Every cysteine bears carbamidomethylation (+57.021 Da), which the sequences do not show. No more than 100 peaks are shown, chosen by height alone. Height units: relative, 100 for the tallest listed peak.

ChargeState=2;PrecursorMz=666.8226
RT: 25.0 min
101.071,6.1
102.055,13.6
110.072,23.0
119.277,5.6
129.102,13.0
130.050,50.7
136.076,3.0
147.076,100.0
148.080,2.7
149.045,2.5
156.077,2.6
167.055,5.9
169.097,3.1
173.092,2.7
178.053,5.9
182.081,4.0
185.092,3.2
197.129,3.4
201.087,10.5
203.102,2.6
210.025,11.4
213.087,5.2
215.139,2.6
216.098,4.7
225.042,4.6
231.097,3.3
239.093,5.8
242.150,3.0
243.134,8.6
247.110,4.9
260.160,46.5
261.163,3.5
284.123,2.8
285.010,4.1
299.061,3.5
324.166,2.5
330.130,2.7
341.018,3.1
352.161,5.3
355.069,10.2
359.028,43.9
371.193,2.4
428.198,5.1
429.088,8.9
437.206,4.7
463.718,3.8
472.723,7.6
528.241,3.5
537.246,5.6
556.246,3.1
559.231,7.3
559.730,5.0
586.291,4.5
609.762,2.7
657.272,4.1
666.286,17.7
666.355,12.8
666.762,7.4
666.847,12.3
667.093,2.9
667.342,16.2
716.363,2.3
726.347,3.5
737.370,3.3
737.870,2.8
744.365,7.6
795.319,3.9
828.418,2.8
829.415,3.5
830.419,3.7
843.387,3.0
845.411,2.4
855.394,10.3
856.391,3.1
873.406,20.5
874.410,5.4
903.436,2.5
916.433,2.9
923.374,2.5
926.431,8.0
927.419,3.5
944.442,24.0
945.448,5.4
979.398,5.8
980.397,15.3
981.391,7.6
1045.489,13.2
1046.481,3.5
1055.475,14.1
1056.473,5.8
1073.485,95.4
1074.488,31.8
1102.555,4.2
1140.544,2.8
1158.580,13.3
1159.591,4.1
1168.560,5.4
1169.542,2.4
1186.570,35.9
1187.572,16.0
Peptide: ETAQRSAEAELQ - 99%
Modifications: none
Elemental formula: C53H89N17O23
Monoisotopic mass: 1331.6317 Da
Share of listed intensity explained: 65%
Protein match: Plectin (PLEC, Q15149)
Protein's organism: Homo sapiens
Measured neutral mass: 1331.631 Da
Stretches of unproven order: E1-T2, A3-R5, S6-A7
Peak identities: 101.071 is Imm-Q, 102.055 is a1, 130.050 is y1-NH3, 147.076 is y1, 148.080 is y1 iso1, 173.092 is int TA, 201.087 is int AE, 203.102 is a2, 213.087 is b2-H2O, 231.097 is b2, 242.150 is y2-H2O, 243.134 is y2-NH3, 260.160 is y2, 261.163 is y2 iso1, 284.123 is b3-H2O, 330.130 is int EAE, 371.193 is y3-H2O, 428.198 is b8-H2O^2+, 437.206 is b8^2+, 463.718 is b9-H2O^2+, 472.723 is b9^2+, 528.241 is b10-H2O^2+, 537.246 is b10^2+, 586.291 is b5, 716.363 is a7, 726.347 is b7-H2O, 744.365 is b7, 845.411 is a8, 855.394 is b8-H2O, 856.391 is b8-H2O iso1, 873.406 is b8, 874.410 is b8 iso1, 926.431 is b9-H2O, 927.419 is b9-NH3, 944.442 is b9, 945.448 is b9 iso1, 1045.489 is a10, 1055.475 is b10-H2O, 1056.473 is b10-H2O iso1, 1073.485 is b10, 1074.488 is b10 iso1, 1102.555 is y10, 1158.580 is a11, 1159.591 is a11 iso1, 1168.560 is b11-H2O, 1169.542 is b11-NH3, 1186.570 is b11, 1187.572 is b11 iso1

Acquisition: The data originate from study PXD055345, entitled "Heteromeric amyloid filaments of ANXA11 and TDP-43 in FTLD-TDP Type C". Organism: Homo sapiens. Experimental condition: material: prefrontal cortex, sarkosyl-insoluble filament extract; clinical group: FTLD-TDP type C; extract: sarkosyl-insoluble, chymotrypsin digest; fraction: 1. The proteins underwent chymotrypsin digestion. Measured on Q Exactive Plus (HCD).